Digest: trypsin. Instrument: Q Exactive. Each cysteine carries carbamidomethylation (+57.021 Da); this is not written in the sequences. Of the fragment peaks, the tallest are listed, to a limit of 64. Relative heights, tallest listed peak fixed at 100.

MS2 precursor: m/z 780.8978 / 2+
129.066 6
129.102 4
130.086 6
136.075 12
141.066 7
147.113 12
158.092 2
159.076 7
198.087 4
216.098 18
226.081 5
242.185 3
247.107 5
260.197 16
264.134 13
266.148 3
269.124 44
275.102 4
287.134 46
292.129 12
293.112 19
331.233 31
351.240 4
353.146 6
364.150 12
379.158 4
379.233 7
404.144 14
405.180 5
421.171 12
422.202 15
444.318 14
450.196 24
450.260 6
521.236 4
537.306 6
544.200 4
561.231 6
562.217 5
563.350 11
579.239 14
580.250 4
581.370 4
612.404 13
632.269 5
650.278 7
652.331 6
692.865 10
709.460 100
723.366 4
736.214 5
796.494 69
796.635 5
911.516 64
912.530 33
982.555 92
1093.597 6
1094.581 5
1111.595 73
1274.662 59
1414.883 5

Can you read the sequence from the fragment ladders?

A precursor at m/z 780.8978 with charge 2+ means a neutral mass of 1559.781 Da.

From a start of water plus a proton (19.018), the y ions read from the C-terminal end:
y1 147.113: +128.095 = K
y2 260.197: +113.084 = L/I
y3 331.233: +71.036 = A
y4 444.318: +113.085 = L/I
y6 612.404: +168.086 = a gap that could be A + P
y7 709.460: +97.056 = P
y8 796.494: +87.034 = S
y9 911.516: +115.022 = D
y10 982.555: +71.039 = A
y11 1111.595: +129.040 = E
y12 1274.662: +163.067 = Y
The whole peptide (MH+) lies 286.13 above the last y ion, matching a gap, left open

b series read N-terminus first; origin at a proton (1.007):
b2 159.076: +158.069 = a gap that could be A + S, or G + T
b3 287.134: +128.058 = Q
b4 450.196: +163.062 = Y
b5 579.239: +129.043 = E
b6 650.278: +71.039 = A

Combined: <gap 158.069>QYEADSP<gap 168.086>LALK. These steps give only the mass of each gap. Leu and Ile weigh the same, so both are written L.

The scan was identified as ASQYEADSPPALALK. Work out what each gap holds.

158.069: AS, 158.069 by calculation
168.086: PA, 168.090 by calculation
Peptide mass: 1559.783 Da (calculated).

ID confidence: firm
Peak identities:
129.102,y1-H2O
130.086,y1-NH3
136.075,imm Y
141.066,b2-H2O
147.113,y1
159.076,b2
198.087,SQ-H2O internal
216.098,SQ internal
242.185,y2-H2O
260.197,y2
264.134,QY-CO internal
266.148,PPA internal
269.124,b3-H2O
275.102,YE-H2O internal
287.134,b3
292.129,QY internal
293.112,YE internal
331.233,y3
364.150,YEA internal
379.158,SQY internal
379.233,PPAL internal
421.171,QYE internal
422.202,a4
444.318,y4
450.196,b4
561.231,b5-H2O
562.217,b5-NH3
563.350,PPALAL internal
579.239,b5
612.404,y6
632.269,b6-H2O
650.278,b6
692.865,y13-H2O 2+
709.460,y7
796.494,y8
911.516,y9
982.555,y10
1093.597,y11-H2O
1094.581,y11-NH3
1111.595,y11
1274.662,y12